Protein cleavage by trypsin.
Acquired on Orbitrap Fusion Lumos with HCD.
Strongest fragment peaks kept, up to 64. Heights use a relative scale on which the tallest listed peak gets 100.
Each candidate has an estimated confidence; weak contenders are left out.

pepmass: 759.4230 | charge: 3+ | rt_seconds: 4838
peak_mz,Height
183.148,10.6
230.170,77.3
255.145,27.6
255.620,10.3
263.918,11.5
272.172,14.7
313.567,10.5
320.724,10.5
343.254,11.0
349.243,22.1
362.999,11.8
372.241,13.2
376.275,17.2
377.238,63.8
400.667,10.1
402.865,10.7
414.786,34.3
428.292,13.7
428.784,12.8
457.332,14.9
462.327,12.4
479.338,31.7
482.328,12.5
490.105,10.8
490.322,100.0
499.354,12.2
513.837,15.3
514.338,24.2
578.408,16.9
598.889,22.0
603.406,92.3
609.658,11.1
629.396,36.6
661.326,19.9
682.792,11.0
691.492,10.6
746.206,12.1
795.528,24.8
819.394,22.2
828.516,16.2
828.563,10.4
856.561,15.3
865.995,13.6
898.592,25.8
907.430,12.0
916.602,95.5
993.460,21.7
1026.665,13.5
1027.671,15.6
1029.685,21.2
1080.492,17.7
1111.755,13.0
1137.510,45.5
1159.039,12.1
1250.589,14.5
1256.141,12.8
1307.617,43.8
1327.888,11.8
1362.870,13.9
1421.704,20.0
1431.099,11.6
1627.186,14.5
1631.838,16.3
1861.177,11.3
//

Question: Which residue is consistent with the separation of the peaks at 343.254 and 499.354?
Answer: The two peaks differ by 156.100; this matches arginine (R), residue mass 156.101.

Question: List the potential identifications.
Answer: {"(+229.16)-IRFPILGLGSSSGTNTSSPR": 0.99}

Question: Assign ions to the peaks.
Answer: 230.170 cleaved tag | 255.145 y2-NH3 | 272.172 y2 | 343.254 b1 | 372.241 b4²⁺ | 428.784 b5²⁺ | 482.328 b2-NH3 | 499.354 b2 | 513.837 b7²⁺ | 598.889 b9²⁺ | 629.396 b3-NH3 | 661.326 y6 | 819.394 y8 | 828.563 a5 | 856.561 b5 | 993.460 y10 | 1026.665 b7 | 1027.671 b7+i | 1080.492 y11 | 1137.510 y12 | 1250.589 y13 | 1307.617 y14

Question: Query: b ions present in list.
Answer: b1, b2, b4, b5, b7 and b9.